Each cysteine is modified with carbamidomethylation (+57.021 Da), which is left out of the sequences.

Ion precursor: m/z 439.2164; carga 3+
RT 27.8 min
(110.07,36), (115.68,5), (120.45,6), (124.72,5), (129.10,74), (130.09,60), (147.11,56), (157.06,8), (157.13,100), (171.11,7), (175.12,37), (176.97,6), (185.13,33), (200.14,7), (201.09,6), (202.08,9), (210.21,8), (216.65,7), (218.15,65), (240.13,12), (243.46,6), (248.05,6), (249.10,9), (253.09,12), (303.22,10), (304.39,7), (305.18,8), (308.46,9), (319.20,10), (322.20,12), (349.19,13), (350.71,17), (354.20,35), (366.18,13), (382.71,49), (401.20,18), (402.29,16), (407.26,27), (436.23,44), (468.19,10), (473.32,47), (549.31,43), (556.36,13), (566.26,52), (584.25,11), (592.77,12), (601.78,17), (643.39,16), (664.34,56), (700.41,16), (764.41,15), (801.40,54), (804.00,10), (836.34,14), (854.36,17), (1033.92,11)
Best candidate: LASNEHDLSMAK - 0.99
Mods: none; Elemental formula: C54H90N16O20S; Explained intensity: 60%; Protein: DCC-interacting protein 13-beta (APPL2, Q8NEU8); Organism: Homo sapiens; Stretches of unproven order: S3-E5
Matched peaks: 110.07 [immonium H] | 129.10 [y1-H2O] | 130.09 [y1-NH3] | 147.11 [y1] | 157.13 [a2] | 185.13 [b2] | 200.14 [y2-H2O] | 202.08 [int(SN)] | 218.15 [y2] | 253.09 [int(HD)] | 349.19 [y3] | 401.20 [y7++] | 436.23 [y4] | 468.19 [int(SNEH)] | 549.31 [y5] | 566.26 [y10++] | 592.77 [y11-H2O++] | 601.78 [y11++] | 664.34 [y6] | 801.40 [y7]

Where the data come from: Sample origin: Homo sapiens. Precursor fragmentation: HCD.